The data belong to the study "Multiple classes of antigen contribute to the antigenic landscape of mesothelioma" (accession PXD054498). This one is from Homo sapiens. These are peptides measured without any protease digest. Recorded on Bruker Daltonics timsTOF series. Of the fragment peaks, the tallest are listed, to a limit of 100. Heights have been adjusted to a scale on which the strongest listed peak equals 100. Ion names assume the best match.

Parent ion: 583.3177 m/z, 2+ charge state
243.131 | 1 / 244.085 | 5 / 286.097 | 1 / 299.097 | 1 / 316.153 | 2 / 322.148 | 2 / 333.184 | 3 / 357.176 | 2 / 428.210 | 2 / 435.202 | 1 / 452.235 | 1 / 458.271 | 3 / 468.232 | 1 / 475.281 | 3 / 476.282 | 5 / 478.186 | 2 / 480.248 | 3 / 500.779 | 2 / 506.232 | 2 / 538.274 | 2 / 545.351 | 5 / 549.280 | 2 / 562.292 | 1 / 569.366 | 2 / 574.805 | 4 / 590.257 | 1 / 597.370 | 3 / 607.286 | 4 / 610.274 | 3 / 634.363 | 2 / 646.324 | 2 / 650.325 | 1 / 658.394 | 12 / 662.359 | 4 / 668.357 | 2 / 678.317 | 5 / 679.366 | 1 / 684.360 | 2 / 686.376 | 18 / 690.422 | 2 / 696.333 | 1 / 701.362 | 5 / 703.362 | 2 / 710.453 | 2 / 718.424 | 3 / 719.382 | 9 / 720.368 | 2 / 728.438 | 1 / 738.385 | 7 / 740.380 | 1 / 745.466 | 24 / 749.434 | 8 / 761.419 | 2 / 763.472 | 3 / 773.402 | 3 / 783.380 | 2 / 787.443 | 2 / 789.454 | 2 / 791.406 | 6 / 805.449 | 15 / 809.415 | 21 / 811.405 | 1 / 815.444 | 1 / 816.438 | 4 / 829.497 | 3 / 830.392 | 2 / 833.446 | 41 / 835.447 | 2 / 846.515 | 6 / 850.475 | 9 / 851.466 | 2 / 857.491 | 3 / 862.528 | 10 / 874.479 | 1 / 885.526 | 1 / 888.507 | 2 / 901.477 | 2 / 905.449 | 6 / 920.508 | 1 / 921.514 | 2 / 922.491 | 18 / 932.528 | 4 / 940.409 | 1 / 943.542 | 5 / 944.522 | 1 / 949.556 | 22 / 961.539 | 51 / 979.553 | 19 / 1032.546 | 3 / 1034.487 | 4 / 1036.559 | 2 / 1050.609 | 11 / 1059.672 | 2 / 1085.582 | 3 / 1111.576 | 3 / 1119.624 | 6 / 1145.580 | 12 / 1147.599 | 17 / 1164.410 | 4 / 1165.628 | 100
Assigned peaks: 333.184 y2, 480.248 y3, 749.434 y5, 862.528 y6, 949.556 y7, 475.281 y7^2, 1050.609 y8, 686.376 b6, 833.446 b7, 961.539 b8, 932.528 y7-NH3, 286.097 b3-H2O, 668.357 b6-H2O, 815.444 b7-H2O, 816.438 b7-NH3, 943.542 b8-H2O, 944.522 b8-NH3, 805.449 a7, 574.805 precursor-NH3^2, 1165.628 precursor, 458.271 int. TSLR, 545.351 int. RIFK
Top hit: DTSLRIFKW (prob. 99%)
Theoretical neutral mass: 1164.6291 Da
Mass error: -7.1 ppm
Explained intensity: 50%
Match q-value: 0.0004
Precursor neutral mass: 1164.621 Da